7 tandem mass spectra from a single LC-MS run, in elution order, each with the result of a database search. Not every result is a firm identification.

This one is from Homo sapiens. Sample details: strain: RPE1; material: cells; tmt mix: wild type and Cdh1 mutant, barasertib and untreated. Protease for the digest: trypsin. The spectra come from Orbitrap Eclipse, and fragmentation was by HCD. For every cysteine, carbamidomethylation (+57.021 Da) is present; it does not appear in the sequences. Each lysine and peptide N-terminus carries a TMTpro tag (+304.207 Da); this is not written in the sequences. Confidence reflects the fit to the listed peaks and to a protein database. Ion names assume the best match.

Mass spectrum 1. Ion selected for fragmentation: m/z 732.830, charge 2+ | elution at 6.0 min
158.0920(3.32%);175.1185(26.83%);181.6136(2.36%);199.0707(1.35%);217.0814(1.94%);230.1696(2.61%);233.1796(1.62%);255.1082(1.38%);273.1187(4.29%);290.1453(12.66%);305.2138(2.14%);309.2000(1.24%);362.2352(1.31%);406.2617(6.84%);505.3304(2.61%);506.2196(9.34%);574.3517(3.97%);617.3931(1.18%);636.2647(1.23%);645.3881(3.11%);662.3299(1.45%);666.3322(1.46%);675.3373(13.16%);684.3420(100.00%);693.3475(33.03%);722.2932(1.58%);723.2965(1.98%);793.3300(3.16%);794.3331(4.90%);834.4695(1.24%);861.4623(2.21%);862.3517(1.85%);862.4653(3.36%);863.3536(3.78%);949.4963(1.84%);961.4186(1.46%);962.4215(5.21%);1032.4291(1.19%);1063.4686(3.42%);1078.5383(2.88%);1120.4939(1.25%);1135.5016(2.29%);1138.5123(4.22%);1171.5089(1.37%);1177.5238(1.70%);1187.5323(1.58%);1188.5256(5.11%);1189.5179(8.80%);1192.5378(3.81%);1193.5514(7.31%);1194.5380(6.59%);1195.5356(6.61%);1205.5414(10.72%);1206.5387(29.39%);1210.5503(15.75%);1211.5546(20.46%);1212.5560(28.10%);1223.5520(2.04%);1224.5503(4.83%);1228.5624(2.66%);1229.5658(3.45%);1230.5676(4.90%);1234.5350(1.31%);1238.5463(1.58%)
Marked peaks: 175.12 [y1 +R]; 290.15 [y2 +D]; 506.22 [y4 +SE]; 722.29 [y6 +SE]; 793.33 [y7 +A]; 406.26 [b1 +T]; 505.33 [b2 +V]; 158.09 [y1-NH3]; 273.12 [y2-NH3]; 862.35 [y8-H3PO4]; 961.42 [y9-H3PO4]; 574.35 [b3-H3PO4]; 645.39 [b4-H3PO4]; 861.46 [b6-H3PO4]; 305.21 [cleaved tag]
Proposed sequence: TVS(+79.97)ASESEDR (confidence 99%)
Explained intensity: 19% | Species: Homo sapiens

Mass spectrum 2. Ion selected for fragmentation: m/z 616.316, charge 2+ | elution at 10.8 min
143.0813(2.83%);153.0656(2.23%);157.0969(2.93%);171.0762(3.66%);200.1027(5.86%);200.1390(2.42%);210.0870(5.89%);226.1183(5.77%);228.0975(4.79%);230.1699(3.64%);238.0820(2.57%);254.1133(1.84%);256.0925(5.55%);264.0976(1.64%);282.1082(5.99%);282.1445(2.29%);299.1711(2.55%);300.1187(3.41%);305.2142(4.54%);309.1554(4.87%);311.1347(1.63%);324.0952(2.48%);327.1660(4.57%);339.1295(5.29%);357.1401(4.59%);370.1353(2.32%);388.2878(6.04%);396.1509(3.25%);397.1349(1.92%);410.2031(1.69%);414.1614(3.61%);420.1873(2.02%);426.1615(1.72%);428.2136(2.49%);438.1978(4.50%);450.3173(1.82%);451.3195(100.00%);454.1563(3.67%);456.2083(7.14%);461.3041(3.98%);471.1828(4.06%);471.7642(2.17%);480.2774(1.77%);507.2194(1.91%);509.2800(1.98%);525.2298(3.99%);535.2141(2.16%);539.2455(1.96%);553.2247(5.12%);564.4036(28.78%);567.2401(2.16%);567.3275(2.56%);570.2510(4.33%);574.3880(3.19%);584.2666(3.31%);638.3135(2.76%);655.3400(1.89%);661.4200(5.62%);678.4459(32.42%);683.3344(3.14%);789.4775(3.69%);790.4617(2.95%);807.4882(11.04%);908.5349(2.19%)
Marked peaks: none
Proposed sequence: no reliable match

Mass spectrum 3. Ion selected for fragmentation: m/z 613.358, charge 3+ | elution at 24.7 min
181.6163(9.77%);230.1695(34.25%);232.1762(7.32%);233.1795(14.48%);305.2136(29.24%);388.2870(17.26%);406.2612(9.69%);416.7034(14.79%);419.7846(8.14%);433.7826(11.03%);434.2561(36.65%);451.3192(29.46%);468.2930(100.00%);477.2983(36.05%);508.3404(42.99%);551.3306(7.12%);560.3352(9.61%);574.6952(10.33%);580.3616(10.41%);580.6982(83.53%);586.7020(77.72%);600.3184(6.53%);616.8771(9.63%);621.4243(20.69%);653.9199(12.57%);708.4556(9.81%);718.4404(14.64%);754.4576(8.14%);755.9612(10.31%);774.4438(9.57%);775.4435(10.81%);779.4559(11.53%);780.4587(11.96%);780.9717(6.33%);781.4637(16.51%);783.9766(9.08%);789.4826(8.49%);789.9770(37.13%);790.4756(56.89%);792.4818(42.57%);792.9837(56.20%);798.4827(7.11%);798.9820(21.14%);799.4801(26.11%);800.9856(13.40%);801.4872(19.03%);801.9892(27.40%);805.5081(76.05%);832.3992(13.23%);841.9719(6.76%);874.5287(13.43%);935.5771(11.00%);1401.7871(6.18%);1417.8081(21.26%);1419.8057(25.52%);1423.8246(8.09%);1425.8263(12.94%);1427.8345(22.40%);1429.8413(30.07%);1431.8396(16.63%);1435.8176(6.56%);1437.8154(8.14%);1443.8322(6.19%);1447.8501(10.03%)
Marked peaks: 451.32 [y1 +K]; 508.34 [y2 +G]; 621.42 [y3 +L]; 708.46 [y4 +S]; 805.51 [y5 +P]; 434.26 [b1 +E]; 433.78 [b2^2 +K]; 874.53 [y6-H3PO4]; 653.92 [y7-H3PO4^2]; 935.58 [b3-H3PO4]; 468.29 [b3-H3PO4^2]; 560.34 [b5-H3PO4^2]; 600.32 [b5-H2O^2]; 616.88 [b6-H3PO4^2]; 406.26 [a1]; 580.70 [prec-H3PO4^3]; 305.21 [cleaved tag]
Proposed sequence: EKS(+79.97)PSLGK (confidence 99%)
Explained intensity: 37% | Species: Homo sapiens

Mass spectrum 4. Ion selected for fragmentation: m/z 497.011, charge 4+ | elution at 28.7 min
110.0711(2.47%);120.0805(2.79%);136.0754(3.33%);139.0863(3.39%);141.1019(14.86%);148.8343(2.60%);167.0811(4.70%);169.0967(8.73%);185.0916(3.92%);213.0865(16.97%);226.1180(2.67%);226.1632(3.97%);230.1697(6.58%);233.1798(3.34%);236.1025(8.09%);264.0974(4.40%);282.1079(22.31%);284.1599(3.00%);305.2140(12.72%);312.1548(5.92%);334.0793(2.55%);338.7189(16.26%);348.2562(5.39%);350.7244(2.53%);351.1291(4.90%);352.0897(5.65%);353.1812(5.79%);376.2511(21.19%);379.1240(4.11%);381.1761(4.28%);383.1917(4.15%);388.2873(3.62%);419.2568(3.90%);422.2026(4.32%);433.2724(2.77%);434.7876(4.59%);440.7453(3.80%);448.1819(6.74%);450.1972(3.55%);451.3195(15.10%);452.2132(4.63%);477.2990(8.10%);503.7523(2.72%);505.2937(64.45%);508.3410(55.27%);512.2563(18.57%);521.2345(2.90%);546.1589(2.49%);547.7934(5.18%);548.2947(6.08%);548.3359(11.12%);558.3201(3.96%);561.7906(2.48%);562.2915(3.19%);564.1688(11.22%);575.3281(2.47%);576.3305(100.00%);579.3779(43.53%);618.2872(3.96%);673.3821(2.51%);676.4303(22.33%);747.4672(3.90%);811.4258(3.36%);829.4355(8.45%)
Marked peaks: 451.32 [y1 +K]; 226.16 [y1^2]; 508.34 [y2 +G]; 579.38 [y3 +A]; 676.43 [y4 +P]; 338.72 [y4^2]; 747.47 [y5 +A]; 353.18 [y11^4]; 376.25 [b1 +A]; 505.29 [b2 +E]; 576.33 [b3 +A]; 673.38 [b4 +P]; 558.32 [b3-H2O]; 829.44 [b6-H3PO4]; 348.26 [a1]; 477.30 [a2]; 548.34 [a3]; 141.10 [int(AP-CO)]; 167.08 [int(PS-H2O)]; 169.10 [int(AP)]; 185.09 [int(PS)]; 213.09 [int(PD)]; 226.12 [int(PAG)]; 312.15 [int(PDV)]; 334.08 [int(PSS(+79.97)-H2O)]; 352.09 [int(PSS(+79.97))]; 383.19 [int(PDVA)]; 564.17 [int(PSS(+79.97)PD)]; 305.21 [cleaved tag]
Proposed sequence: AEAPSS(+79.97)PDVAPAGK (confidence 75%); else AEAPS(+79.97)SPDVAPAGK (confidence 25%)
The site of the modification is ambiguous.
Species: Homo sapiens

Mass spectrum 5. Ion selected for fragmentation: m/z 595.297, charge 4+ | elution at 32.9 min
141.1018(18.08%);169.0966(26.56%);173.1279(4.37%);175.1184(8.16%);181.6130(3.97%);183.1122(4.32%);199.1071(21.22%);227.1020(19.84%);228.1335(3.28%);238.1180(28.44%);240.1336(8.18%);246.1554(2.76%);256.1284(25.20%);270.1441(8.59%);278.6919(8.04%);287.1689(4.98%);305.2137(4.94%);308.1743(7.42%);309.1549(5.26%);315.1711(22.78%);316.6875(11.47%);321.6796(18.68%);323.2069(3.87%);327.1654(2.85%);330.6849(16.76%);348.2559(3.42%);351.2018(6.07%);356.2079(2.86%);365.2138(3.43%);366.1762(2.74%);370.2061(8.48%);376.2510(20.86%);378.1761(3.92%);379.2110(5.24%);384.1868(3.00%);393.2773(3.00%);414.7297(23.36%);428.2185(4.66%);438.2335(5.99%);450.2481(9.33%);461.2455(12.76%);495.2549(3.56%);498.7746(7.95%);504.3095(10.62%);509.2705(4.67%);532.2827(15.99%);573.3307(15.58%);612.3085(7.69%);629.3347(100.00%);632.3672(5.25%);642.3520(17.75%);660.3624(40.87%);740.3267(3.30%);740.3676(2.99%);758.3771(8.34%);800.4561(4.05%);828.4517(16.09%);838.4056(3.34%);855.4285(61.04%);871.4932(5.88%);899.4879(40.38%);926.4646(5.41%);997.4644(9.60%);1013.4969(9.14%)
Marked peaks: 175.12 [y1 +R]; 246.16 [y2 +A]; 461.25 [y4 +SQ]; 532.28 [y5 +A]; 629.33 [y6 +P]; 315.17 [y6^2]; 758.38 [y7 +E]; 855.43 [y8 +P]; 428.22 [y8^2]; 926.46 [y9 +A]; 1013.50 [y10 +S]; 376.25 [b1 +A]; 504.31 [b2 +Q]; 997.46 [b7]; 612.31 [y6-NH3]; 740.37 [y7-H2O]; 838.41 [y8-NH3]; 573.33 [b3-H3PO4]; 660.36 [b4-H3PO4]; 740.33 [b4-H2O]; 828.45 [b6-H3PO4]; 899.49 [b7-H3PO4]; 348.26 [a1]; 141.10 [int(PA-CO)]; 169.10 [int(PA)]; 199.11 [int(PE-CO)]; 227.10 [int(PE)]; 238.12 [int(SPA-H2O)]; 240.13 [int(PAA)]; 256.13 [int(SPA)]; 327.17 [int(SPAA)]; 384.19 [int(PASQ)]; 495.25 [int(PAAPAS)]; 305.21 [cleaved tag]
Proposed sequence: AQS(+79.97)SPAAPASLSAPEPASQAR (confidence 90%); else AQSS(+79.97)PAAPASLSAPEPASQAR (confidence 10%)
The site of the modification is ambiguous.
Explained intensity: 73% | Species: Homo sapiens

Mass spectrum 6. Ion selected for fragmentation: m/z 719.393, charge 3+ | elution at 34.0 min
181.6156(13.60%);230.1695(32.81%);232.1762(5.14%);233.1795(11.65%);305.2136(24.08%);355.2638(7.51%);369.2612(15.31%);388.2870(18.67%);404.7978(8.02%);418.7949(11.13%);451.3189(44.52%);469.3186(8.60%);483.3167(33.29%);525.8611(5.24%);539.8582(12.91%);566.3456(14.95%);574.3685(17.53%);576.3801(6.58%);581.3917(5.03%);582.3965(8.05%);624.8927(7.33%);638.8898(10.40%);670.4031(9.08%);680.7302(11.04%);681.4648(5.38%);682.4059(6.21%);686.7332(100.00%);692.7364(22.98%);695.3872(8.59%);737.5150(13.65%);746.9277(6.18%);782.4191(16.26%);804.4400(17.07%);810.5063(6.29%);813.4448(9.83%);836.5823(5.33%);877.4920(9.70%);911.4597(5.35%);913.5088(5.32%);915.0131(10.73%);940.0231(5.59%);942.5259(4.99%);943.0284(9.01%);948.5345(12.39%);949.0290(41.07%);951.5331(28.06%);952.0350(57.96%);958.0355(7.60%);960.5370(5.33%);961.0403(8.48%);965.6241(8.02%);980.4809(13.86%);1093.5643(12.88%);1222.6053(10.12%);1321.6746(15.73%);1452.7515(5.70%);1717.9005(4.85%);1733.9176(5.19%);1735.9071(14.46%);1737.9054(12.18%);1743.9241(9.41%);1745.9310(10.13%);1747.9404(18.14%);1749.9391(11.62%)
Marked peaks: none
Proposed sequence: unknown

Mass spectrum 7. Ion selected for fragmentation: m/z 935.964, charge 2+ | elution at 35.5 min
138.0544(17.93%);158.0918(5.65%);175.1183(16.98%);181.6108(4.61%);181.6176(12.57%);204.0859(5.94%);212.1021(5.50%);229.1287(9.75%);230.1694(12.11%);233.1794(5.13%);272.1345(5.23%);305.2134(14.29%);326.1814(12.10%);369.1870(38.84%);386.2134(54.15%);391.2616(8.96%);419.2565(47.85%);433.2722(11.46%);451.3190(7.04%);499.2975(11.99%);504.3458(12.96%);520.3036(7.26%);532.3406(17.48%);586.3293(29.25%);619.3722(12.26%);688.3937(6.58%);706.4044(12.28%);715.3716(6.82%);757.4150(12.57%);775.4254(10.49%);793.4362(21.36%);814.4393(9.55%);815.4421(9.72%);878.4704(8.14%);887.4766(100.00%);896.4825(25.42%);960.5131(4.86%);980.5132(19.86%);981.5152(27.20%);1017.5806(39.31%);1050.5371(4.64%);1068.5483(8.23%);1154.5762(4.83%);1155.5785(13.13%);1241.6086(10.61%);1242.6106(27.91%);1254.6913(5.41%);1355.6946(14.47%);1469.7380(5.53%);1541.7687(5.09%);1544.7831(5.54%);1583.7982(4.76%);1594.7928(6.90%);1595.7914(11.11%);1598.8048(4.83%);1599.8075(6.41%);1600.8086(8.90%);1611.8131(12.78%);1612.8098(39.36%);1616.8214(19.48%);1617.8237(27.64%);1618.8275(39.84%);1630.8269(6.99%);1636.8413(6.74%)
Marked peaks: 175.12 [y1 +R]; 386.21 [y4 +PGG]; 499.30 [y5 +L]; 586.33 [y6 +S]; 715.37 [y7 +E]; 814.44 [y8 +V]; 419.26 [b1 +N]; 532.34 [b2 +I]; 619.37 [b3 +S]; 706.40 [b4 +S]; 793.44 [b5 +S]; 158.09 [y1-NH3]; 272.13 [y3-NH3]; 369.19 [y4-NH3]; 980.51 [y10-H3PO4]; 1154.58 [y12-H3PO4]; 1241.61 [y13-H3PO4]; 688.39 [b4-H2O]; 775.43 [b5-H2O]; 391.26 [a1]; 504.35 [a2]; 212.10 [int(PGG)]; 305.21 [cleaved tag]; 815.44 [y8 isotope]
Proposed sequence: NISSSPS(+79.97)VESLPGGR (confidence 95%)
Explained intensity: 39% | Species: Homo sapiens